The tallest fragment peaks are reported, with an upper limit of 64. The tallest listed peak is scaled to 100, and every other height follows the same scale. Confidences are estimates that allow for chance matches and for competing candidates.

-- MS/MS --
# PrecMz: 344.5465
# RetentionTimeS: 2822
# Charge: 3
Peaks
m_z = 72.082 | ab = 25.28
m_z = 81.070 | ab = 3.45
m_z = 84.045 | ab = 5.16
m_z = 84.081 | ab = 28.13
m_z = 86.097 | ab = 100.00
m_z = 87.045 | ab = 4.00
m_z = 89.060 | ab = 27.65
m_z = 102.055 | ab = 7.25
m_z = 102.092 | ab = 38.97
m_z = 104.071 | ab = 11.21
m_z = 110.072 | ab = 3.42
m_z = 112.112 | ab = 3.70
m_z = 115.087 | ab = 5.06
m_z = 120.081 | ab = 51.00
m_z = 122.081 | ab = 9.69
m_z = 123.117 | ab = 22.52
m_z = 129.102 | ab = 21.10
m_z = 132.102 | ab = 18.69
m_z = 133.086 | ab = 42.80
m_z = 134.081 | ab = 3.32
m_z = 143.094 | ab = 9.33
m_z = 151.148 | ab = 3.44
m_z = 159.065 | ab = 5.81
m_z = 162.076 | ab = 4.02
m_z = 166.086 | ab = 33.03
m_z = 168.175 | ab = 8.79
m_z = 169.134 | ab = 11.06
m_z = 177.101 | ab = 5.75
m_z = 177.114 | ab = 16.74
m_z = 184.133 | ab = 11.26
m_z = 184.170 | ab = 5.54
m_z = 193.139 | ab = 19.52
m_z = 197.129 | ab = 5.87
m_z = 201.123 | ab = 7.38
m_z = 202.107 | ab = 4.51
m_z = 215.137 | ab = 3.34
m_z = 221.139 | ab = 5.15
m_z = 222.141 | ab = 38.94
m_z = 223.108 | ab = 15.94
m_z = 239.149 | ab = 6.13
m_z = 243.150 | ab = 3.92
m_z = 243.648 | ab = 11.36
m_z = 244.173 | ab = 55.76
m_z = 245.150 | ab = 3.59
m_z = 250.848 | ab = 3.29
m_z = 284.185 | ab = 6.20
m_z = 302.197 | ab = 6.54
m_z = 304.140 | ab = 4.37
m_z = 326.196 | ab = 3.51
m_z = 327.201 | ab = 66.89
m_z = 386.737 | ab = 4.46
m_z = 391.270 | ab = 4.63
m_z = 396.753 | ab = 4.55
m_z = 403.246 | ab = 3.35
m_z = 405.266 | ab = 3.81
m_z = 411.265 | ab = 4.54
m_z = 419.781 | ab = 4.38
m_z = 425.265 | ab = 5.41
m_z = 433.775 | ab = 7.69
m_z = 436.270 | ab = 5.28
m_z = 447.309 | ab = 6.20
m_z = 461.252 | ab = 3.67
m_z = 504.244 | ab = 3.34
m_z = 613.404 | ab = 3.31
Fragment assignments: 166.086 (y1 +F), 223.108 (y2 +G), 613.404 (b5), 405.266 (b7++ +PV), 433.775 (b8++ +G), 396.753 (b7-NH3++), 425.265 (b8-NH3++), 72.082 (imm(V)), 84.081 (imm(K-NH3)), 86.097 (imm(L/I)), 120.081 (imm(F))
Best hit: KDKKLPVGF (0.85)
Modified residues: none | Formula: C49H82N12O12 | Explained intensity: 31% | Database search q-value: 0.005 | Precursor neutral mass: 1030.618 Da | Order not fixed by the main ion series: K1-L5, P6-V7

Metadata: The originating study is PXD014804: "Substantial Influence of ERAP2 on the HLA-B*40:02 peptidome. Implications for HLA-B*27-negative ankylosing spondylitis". This one is from Homo sapiens. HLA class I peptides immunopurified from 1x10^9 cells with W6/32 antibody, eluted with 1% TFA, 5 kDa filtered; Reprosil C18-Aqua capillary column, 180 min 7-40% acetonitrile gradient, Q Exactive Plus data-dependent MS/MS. Sample conditions: strain: HMy2.C1R transfected with HLA-B*40:02; material: B lymphoblastoid cells; extract: HLA class I-bound peptides (W6/32 immunoaffinity, acid elution). These are peptides measured without any protease digest. Which fragmentation method? HCD.